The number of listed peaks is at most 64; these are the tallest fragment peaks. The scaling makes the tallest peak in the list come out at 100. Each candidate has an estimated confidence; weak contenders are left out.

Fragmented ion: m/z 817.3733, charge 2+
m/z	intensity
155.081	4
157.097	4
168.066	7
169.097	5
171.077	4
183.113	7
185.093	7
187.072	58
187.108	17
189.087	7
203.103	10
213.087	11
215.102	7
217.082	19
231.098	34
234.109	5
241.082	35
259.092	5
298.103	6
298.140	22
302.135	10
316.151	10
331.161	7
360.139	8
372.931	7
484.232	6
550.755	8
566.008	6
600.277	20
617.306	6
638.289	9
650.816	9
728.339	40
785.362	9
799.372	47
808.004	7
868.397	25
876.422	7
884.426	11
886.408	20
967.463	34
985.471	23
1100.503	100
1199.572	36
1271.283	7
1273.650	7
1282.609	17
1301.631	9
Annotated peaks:
169.10: int SV-H2O
187.07: y2-H2O
187.11: int SV
189.09: a2
203.10: int TE-CO
213.09: int TE-H2O
215.10: int VD
217.08: b2
231.10: int TE
241.08: int EE-H2O
259.09: int EE
298.14: b3-H2O
302.14: int SVD
316.15: b3
360.14: int TEE
484.23: b9-H2O++
550.76: b10++
600.28: b5
650.82: b12++
728.34: b6
799.37: b7
868.40: b8-H2O
886.41: b8
967.46: b9-H2O
985.47: b9
1100.50: b10
1199.57: b11
1282.61: b12-H2O
Rank 1: SEVFHQASVDVTEEG
Assignment confidence: 99%
Modifications: none
Formula: C69H104N18O28
Theoretical neutral mass: 1632.7267 Da
Precursor error: +3.2 ppm
Intensity explained: 82%
Bonds covered: 10 of 14
Protein: Plasminogen activator inhibitor 2, macrophage (Serpinb2, P12388)
Residues: 352-366
Organism: Mus musculus
Precursor neutral mass: 1632.732 Da

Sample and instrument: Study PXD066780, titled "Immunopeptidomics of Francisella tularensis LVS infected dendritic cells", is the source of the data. These are peptides measured without any protease digest. Spectra from Q Exactive.